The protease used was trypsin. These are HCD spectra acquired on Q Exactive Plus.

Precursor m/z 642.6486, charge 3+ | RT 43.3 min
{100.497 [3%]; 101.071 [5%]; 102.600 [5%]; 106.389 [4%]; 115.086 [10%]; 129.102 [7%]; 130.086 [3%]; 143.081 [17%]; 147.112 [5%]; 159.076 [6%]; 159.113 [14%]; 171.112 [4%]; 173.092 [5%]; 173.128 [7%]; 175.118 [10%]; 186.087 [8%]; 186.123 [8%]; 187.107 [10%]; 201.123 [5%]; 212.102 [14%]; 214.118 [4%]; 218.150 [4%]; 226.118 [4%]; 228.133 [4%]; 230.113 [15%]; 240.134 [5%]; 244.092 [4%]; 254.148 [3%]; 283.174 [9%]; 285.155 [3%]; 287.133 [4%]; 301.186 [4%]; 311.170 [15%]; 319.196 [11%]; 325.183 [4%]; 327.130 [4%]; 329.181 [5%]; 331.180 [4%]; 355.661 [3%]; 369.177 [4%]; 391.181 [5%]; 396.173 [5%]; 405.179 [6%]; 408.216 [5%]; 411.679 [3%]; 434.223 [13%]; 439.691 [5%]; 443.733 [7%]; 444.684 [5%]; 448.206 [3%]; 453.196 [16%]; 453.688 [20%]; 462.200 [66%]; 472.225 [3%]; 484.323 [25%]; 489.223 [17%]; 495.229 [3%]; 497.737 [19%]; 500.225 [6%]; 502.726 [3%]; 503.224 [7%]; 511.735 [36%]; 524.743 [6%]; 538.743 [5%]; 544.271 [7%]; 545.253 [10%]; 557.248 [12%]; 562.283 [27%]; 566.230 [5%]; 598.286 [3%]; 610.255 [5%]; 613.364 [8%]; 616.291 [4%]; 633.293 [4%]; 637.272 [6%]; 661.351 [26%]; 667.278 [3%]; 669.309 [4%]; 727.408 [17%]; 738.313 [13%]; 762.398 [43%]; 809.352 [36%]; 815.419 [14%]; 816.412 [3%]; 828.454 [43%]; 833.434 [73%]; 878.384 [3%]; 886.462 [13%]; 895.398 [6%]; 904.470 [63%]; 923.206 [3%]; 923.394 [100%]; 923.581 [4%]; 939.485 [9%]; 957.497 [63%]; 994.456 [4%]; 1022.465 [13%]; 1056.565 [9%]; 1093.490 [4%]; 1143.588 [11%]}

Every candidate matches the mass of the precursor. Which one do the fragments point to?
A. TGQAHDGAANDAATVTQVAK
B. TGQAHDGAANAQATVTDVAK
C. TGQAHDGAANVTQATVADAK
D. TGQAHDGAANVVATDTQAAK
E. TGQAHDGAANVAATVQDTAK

It's E: TGQAHDGAANVAATVQDTAK. Matched ions (b and y): 13 for A, 13 for B, 15 for C, 15 for D and 24 for E.

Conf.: 99%
Annotated peaks:
101.071 → immonium Q
115.086 → internal AA-CO
129.102 → y1-H2O
130.086 → y1-NH3
143.081 → internal AA
147.112 → y1
159.076 → b2
171.112 → internal VA
173.092 → internal AT
186.087 → internal GQ
186.123 → internal NV-CO
201.123 → y2-NH3
214.118 → internal NV
218.150 → y2
228.133 → internal VQ
244.092 → internal QD
285.155 → internal ANV
287.133 → b3
301.186 → y3-H2O
311.170 → internal TVQ-H2O
319.196 → y3
329.181 → internal TVQ
331.180 → y6^2
396.173 → b9-H2O^2
405.179 → b9^2
408.216 → y8-H2O^2
434.223 → y4
443.733 → y9-H2O^2
453.196 → b10-H2O^2
453.688 → b10-NH3^2
462.200 → b10^2
495.229 → b5
502.726 → b11-H2O^2
503.224 → b11-NH3^2
511.735 → b11^2
538.743 → b12-NH3^2
544.271 → y5-H2O
545.253 → y5-NH3
562.283 → y5
610.255 → b6
633.293 → b14^2
661.351 → y6
667.278 → b7
738.313 → b8
762.398 → y7
809.352 → b9
815.419 → y8-H2O
816.412 → y8-NH3
833.434 → y8
886.462 → y9-H2O
895.398 → a10
904.470 → y9
923.394 → b10
1022.465 → b11
1093.490 → b12